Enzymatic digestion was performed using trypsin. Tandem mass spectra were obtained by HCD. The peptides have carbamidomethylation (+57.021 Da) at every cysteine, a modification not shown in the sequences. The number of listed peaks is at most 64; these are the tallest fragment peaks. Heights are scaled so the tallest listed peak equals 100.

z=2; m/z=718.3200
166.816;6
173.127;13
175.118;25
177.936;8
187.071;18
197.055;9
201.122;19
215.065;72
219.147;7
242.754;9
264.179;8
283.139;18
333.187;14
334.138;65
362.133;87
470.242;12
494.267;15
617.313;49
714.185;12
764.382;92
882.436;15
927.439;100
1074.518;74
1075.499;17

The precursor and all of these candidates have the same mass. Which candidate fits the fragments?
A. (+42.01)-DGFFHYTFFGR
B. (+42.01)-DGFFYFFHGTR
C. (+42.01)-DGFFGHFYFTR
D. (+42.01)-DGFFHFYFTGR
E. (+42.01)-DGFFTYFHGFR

Candidate B.

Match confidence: strong, 90%
Fragment assignments: 175.118 y1, 333.187 y3, 470.242 y4, 617.313 y5, 764.382 y6, 927.439 y7, 1074.518 y8, 215.065 b2, 362.133 b3, 197.055 b2-H2O, 187.071 a2, 334.138 a3